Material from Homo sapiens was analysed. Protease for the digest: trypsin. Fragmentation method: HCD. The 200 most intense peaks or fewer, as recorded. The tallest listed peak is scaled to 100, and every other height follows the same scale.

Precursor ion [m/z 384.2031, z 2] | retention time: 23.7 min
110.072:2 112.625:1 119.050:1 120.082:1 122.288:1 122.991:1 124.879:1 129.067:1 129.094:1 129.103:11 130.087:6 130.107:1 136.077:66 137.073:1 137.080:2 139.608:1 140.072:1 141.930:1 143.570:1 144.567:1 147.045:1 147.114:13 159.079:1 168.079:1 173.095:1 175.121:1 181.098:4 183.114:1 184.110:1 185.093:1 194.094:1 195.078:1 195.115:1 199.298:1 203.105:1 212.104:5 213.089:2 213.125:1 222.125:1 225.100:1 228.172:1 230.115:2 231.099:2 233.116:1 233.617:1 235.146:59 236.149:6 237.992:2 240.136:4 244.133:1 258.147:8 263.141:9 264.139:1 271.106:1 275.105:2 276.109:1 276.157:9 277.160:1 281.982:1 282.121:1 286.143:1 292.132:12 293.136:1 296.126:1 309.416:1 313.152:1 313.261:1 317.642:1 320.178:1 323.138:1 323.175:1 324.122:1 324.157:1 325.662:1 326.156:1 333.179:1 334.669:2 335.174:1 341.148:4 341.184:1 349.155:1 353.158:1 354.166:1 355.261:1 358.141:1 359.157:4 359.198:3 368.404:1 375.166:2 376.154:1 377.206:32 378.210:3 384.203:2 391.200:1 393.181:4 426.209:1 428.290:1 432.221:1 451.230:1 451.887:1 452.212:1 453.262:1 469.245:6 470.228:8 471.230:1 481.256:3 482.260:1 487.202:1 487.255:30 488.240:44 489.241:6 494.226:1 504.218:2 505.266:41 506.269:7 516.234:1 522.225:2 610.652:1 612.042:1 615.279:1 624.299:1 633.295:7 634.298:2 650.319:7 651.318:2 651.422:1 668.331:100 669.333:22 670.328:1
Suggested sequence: VYQTEK - 0.99
PTMs: none; Monoisotopic mass: 766.3861 Da; Taxon: Homo sapiens; Order taken from the database: none
Explained peaks: 668.331 is y5; 136.077 is imm(Y); 235.146 is a2; 488.240 is y4-NH3; 505.266 is y4; 377.206 is y3; 487.255 is y4-H2O; 669.333 is y5 M+1; 147.114 is y1; 292.132 is int. YQ; 129.103 is y1-H2O; 263.141 is b2; 276.157 is y2; 258.147 is y2-H2O; 506.269 is y4 M+1; 650.319 is y5-H2O; 236.149 is a2 M+1; 489.241 is y4-NH3 M+1; 130.087 is y1-NH3; 212.104 is int. QT-H2O; 341.148 is int. QTE-H2O; 359.157 is int. QTE; 393.181 is int. YQT; 378.210 is y3 M+1; 359.198 is y3-H2O; 230.115 is int. QT; 334.669 is y5^2+; 137.080 is imm(Y) M+1; 231.099 is int. TE; 522.225 is int. YQTE; 651.318 is y5-H2O M+1; 213.089 is int. TE-H2O; 384.203 is parent^2+; 326.156 is y5-NH3^2+; 203.105 is int. TE-CO; 391.200 is b3; 335.174 is y5^2+ M+1; 293.136 is int. YQ M+1; 277.160 is y2 M+1; 325.662 is y5-H2O^2+; 244.133 is y4-H2O^2+; 130.107 is y1-H2O M+1